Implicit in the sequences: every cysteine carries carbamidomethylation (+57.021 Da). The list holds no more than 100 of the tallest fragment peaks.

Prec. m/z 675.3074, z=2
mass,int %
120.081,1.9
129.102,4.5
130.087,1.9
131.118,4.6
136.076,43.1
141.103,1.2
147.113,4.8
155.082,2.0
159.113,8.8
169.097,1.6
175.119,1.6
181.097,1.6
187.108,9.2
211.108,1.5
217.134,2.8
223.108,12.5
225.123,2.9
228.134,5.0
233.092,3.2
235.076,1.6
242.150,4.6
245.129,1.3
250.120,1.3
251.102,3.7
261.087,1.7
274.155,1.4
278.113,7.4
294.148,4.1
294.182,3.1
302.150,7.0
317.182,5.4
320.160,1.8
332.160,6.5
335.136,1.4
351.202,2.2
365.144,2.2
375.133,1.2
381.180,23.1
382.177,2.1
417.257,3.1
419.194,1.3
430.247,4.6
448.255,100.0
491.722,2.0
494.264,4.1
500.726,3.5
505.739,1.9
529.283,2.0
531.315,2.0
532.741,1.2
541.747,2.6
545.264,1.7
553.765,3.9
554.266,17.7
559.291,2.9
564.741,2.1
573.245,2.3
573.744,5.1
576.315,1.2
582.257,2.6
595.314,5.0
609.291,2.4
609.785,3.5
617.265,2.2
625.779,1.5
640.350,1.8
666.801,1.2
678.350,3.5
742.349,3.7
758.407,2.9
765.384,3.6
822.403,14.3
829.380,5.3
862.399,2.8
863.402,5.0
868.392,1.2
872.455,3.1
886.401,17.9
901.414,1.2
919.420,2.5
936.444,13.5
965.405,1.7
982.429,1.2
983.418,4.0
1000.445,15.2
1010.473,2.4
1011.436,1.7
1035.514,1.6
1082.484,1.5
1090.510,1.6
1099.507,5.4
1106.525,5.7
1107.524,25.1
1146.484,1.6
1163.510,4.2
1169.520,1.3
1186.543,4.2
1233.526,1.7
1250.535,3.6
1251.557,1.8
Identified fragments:
136.076 → imm. Y
381.180 → y3
886.401 → y8
1000.445 → y9
822.403 → y8-CH4SO
936.444 → y9-CH4SO
187.108 → b2
159.113 → a2
332.160 → b3-H2O
1099.507 → y10-CH4SO
317.182 → y3-CH4SO
829.380 → y7
573.744 → y10-NH3^2+
595.314 → y5
147.113 → y1
129.102 → y1-H2O
1163.510 → y10
1186.543 → y11-CH4SO
294.148 → y2
494.264 → y4
983.418 → y9-NH3
742.349 → y6
1250.535 → y11
765.384 → y7-CH4SO
500.726 → y9^2+
678.350 → y6-CH4SO
582.257 → y10^2+
617.265 → y11-NH3^2+
365.144 → internal-SYN
491.722 → y9-H2O^2+
531.315 → y5-CH4SO
130.087 → y1-NH3
169.097 → b2-H2O
1146.484 → y10-NH3
625.779 → y11^2+
335.136 → internal-YNG
868.392 → y8-H2O
982.429 → y9-H2O
666.801 → parent-NH3^2+
Interpretation: VSYNGSM[Oxidation]TISM[Oxidation]K, probability 0.99
Modified residues: oxidation on M7 and oxidation on M11
Bond coverage: 11 of 11
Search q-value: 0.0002
Source protein: Outer membrane protein (PBR_0332, D8DXY3)
Precursor neutral mass: 1348.600 Da

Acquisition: Organism(s): Segatella baroniae B14. Experimental condition: strain: B14; material: cells; medium: M2-B. Digestion of the proteins employed trypsin. The spectra come from Q Exactive HF, and fragmentation was by HCD.